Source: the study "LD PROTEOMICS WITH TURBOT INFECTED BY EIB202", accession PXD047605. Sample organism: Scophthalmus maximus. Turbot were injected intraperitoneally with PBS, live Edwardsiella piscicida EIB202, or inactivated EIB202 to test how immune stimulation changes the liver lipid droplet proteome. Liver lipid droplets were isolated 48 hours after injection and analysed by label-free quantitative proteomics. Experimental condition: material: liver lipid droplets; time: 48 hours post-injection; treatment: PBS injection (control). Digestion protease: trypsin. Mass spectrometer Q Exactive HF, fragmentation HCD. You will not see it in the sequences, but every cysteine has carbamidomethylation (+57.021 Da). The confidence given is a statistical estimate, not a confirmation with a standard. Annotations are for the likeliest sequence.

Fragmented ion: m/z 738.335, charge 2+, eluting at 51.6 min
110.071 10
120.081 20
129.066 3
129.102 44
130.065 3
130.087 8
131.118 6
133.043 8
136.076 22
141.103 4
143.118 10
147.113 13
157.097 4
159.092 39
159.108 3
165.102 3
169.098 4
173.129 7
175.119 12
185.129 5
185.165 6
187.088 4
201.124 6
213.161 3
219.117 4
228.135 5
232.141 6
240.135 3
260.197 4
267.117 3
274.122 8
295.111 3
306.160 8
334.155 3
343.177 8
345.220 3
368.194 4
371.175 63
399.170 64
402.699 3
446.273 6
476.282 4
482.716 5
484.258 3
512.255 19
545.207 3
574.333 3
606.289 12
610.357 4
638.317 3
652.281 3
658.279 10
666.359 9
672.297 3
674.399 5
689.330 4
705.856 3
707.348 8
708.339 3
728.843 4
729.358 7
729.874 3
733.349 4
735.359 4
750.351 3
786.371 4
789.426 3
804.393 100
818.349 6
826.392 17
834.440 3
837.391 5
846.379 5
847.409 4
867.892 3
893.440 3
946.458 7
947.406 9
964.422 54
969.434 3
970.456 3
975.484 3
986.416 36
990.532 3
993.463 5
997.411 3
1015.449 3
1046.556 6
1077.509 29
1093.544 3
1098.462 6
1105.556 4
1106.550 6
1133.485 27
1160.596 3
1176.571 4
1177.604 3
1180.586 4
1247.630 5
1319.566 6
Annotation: 175.119 (y1), 232.141 (y2), 446.273 (y4), 666.359 (y6), 826.392 (y7), 986.416 (y8), 1133.485 (y9), 1319.566 (y10), 157.097 (b2), 343.177 (b3), 129.102 (a2), 120.081 (immonium F), 133.043 (immonium C(cam)), 136.076 (immonium Y), 159.092 (immonium W)
Putative IDs:
#1 GVWFCCGYTLGR (prob. 99%)
Mods: only the fixed ones
Calculated monoisotopic mass: 1474.6486 Da
Share of listed intensity explained: 27%
Cleavages seen: 8 of 11
Measured neutral mass: 1474.655 Da